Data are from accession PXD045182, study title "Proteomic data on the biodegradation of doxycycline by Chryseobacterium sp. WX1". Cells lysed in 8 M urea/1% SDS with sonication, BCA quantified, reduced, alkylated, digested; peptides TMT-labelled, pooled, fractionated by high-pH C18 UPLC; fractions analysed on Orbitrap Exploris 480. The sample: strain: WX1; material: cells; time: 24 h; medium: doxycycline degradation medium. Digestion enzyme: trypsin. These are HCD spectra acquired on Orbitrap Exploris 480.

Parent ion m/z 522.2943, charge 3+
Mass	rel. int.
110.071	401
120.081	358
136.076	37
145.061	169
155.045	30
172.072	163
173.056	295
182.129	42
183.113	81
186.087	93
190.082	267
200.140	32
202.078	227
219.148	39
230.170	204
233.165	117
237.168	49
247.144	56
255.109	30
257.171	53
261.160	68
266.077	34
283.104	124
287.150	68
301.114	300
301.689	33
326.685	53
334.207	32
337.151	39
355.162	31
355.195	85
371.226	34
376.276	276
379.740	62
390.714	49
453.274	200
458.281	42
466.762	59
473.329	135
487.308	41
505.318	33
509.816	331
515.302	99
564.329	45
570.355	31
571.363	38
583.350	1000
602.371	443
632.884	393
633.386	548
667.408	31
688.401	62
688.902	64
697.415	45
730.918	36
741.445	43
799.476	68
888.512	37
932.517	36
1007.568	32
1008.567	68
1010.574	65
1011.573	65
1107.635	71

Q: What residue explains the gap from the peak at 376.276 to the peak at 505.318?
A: The distance between the peaks is 129.042, which fits the residue mass of glutamate (E), 129.043.

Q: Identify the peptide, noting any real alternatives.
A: DGQVFLFRPEK[TMT6plex]
Posterior probability: 99%

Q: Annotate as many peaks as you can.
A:
ion	m/z
F immonium	120.081
a2	145.061
b2-H2O	155.045
b2	173.056
internal GQ	186.087
internal VF-CO	219.148
tag ion	230.170
internal FL-CO	233.165
internal VF	247.144
internal FL	261.160
b3-H2O	283.104
b3	301.114
y3 2+	301.689
y4-NH3 2+	371.226
y1	376.276
y4 2+	379.740
y5 2+	453.274
y2-H2O	487.308
y2	505.318
y6 2+	509.816
internal FLFR	564.329
y7 2+	583.350
y3	602.371
y8 2+	632.884
y8 2+ 13C	633.386
y9-NH3 2+	688.401
y9-NH3 2+ 13C	688.902
y4-NH3	741.445
y5-NH3	888.512

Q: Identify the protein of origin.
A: Branched-chain-amino-acid aminotransferase (EG352_01560, A0A1Z3VZA7, Chryseobacterium indologenes), residues 76 to 86 (shared; other genes: 5).

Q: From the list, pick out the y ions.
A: y1, y2, y3, y4, y5, y6, y7 and y8.

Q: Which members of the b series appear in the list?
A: b2 and b3.